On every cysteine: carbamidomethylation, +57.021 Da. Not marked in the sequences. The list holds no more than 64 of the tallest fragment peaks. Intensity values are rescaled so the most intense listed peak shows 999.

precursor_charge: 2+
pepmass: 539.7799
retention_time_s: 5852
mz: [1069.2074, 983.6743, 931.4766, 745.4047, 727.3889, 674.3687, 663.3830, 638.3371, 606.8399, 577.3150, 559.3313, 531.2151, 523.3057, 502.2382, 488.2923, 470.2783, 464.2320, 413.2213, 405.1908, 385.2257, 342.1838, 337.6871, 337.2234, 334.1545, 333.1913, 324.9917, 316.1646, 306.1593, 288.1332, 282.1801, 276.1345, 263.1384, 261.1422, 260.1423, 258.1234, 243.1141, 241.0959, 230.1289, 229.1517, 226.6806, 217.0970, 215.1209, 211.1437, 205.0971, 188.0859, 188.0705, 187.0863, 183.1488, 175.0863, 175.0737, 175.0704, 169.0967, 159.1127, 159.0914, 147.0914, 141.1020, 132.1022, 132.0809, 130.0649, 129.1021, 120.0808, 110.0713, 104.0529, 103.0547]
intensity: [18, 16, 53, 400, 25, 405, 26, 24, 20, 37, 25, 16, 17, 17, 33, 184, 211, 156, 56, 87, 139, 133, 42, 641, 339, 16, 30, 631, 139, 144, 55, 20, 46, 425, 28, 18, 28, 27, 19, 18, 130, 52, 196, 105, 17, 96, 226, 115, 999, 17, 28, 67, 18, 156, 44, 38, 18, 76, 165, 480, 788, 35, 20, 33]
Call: FWAPIMKW (99%)
Modified residues: none
Molecular formula: C56H75N11O9S
Theoretical neutral mass: 1077.5470 Da
Precursor mass error: -1.6 ppm
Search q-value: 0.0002
Source protein: Mitochondrial pyruvate carrier 2 (MPC2, O95563)
Residues whose order the peaks leave open: none
Peaks accounted for:
mz,ion
205.0971,y1+
333.1913,y2+
464.2320,y3+
577.3150,y4+
674.3687,y5+
337.6871,y5++
745.4047,y6+
931.4766,y7+
334.1545,b2+
405.1908,b3+
502.2382,b4+
187.0863,y1-H2O+
316.1646,y2-NH3+
306.1593,a2+
141.1020,int(AP-CO)
169.0967,int(AP)
183.1488,int(PI-CO)
211.1437,int(PI)
230.1289,int(WA-CO)
258.1234,int(WA)
260.1423,int(MK)
282.1801,int(API)
342.1838,int(PIM)
413.2213,int(APIM)
470.2783,int(PIMK)
104.0529,immonium M
120.0808,immonium F
159.0914,immonium W

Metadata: Sample origin: Homo sapiens. Sample details: material: prefrontal cortex, sarkosyl-insoluble filament extract; clinical group: FTLD-TDP type C; extract: sarkosyl-insoluble, chymotrypsin digest; fraction: 4. The protease used was chymotrypsin. Fragmentation: HCD; instrument: Q Exactive Plus.